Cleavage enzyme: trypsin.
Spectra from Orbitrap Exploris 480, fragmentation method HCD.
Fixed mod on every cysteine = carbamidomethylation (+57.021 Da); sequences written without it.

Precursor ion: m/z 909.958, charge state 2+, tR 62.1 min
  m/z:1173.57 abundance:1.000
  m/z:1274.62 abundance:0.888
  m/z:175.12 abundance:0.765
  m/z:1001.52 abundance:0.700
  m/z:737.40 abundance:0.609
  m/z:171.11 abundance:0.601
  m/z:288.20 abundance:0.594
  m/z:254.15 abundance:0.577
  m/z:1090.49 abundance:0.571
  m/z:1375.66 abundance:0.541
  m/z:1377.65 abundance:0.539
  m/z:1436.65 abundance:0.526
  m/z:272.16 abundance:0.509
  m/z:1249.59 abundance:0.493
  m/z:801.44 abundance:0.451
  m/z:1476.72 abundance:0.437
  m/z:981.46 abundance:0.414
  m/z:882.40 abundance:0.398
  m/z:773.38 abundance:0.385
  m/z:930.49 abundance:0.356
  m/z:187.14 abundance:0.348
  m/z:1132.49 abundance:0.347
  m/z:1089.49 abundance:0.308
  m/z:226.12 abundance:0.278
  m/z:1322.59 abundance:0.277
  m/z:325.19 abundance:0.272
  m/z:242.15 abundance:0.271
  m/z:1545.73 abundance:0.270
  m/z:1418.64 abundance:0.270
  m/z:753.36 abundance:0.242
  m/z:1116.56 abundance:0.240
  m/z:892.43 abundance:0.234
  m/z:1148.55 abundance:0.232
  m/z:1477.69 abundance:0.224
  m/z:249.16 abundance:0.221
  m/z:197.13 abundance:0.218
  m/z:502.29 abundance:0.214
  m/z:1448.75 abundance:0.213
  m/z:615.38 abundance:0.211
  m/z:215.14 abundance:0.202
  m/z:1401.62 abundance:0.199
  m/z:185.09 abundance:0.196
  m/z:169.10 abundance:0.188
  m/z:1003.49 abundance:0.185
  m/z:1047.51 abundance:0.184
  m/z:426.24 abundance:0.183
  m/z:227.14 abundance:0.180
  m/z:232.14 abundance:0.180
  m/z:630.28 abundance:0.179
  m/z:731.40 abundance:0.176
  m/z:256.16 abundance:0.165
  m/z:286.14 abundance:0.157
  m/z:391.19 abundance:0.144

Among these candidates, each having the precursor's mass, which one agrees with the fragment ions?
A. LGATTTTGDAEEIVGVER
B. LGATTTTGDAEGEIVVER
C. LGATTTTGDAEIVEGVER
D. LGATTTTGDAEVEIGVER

The answer is LGATTTTGDAEGEIVVER, option B. Matched b and y fragment ions: 11 for A, 13 for B, 11 for C and 11 for D.

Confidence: 0.99
Ions assigned: 171.11: b2, 175.12: y1, 242.15: b3, 325.19: b4-H2O, 426.24: b5-H2O, 502.29: y4, 615.38: y5, 801.44: y7, 930.49: y8, 1001.52: y9, 1116.56: y10, 1173.57: y11, 1274.62: y12, 1375.66: y13, 1476.72: y14